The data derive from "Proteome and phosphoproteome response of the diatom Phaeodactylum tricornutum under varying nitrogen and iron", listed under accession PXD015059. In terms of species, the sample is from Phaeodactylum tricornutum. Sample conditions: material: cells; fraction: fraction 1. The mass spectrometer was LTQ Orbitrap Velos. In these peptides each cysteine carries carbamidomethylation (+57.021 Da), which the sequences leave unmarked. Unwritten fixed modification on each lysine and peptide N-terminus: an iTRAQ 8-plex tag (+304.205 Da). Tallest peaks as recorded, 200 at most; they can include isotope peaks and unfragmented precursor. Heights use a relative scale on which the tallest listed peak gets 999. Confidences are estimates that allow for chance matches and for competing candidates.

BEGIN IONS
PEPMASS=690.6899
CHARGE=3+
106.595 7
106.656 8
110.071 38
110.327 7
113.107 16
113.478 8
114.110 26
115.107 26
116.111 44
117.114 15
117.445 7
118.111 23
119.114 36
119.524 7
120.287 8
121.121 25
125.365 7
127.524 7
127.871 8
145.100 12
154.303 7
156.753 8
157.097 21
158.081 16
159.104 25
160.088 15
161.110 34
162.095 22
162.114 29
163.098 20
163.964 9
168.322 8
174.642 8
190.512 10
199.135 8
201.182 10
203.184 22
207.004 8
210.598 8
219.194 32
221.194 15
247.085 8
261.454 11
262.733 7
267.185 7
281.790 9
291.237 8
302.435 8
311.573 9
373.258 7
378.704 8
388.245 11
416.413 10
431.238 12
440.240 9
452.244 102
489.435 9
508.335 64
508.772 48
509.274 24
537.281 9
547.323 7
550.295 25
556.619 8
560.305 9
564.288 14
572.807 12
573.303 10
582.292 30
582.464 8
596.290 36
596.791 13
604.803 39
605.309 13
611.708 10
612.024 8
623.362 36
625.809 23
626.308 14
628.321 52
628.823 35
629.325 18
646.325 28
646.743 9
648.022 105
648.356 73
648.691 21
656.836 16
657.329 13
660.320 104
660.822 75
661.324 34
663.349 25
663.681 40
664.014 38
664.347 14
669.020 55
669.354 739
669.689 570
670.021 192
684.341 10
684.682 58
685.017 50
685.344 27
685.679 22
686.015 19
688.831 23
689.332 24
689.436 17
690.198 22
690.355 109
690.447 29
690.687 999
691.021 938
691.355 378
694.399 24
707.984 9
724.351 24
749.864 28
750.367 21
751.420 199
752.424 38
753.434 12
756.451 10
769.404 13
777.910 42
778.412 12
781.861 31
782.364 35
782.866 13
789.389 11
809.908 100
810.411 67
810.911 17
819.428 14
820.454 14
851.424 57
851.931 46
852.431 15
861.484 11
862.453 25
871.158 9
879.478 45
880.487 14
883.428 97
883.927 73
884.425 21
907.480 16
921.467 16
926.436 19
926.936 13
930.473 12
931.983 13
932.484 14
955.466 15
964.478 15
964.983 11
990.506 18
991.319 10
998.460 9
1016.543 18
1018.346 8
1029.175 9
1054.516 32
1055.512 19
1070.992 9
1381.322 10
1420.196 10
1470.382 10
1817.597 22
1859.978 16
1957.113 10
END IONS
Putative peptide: M[+15.9949]PSLASM[+15.9949]HQGADGK
How sure: 0.99
Modifications: oxidation on M1 and oxidation on M7; Calculated mass: 2069.0495 Da; Share of listed intensity explained: 73%; Observed mass: 2069.048 Da
Fragment annotation: imm(H) at 110.071, tag reporter at 113.107, tag reporter at 114.110, tag reporter at 115.107, tag reporter at 116.111, tag reporter at 117.114, tag reporter at 118.111, tag reporter at 119.114, tag reporter at 121.121, y6-H2O++ at 431.238, y6++ at 440.240, b1 at 452.244, y2 at 508.335, y7++ at 508.772, y7++ 13C at 509.274, y8-CH4SO++ at 550.295, y8++ at 582.292, b8++ at 596.290, b8++ 13C at 596.791, y3 at 623.362, y9++ at 625.809, y9++ 13C at 626.308, b9++ at 660.320, b9++ 13C at 660.822, b9++ 13C2 at 661.324, parent-CH4SO+++ at 669.354, parent-CH4SO+++ 13C at 669.689, parent-CH4SO+++ 13C2 at 670.021, parent-H2O+++ at 684.682, parent-H2O+++ 13C at 685.017, parent-H2O+++ 13C2 at 685.344, parent-H2O+++ 13C3 at 685.679, b10++ at 688.831, b10++ 13C at 689.332, parent+++ at 690.687, parent+++ 13C at 691.021, parent+++ 13C2 at 691.355, y4 at 694.399, b11++ at 724.351, y5 at 751.420, y5 13C at 752.424, y5 13C2 at 753.434, b5-CH4SO at 756.451, y13-CH4SO++ at 777.910, y13-CH4SO++ 13C at 778.412, b12++ at 781.861, b12++ 13C at 782.364, b12++ 13C2 at 782.866, y13++ at 809.908, y13++ 13C at 810.411, y13++ 13C2 at 810.911, b5 at 820.454, y6-NH3 at 862.453, y6 at 879.478, y6 13C at 880.487, b6 at 907.480, b7-CH4SO at 990.506, y7 at 1016.543, b7 at 1054.516, b7 13C at 1055.512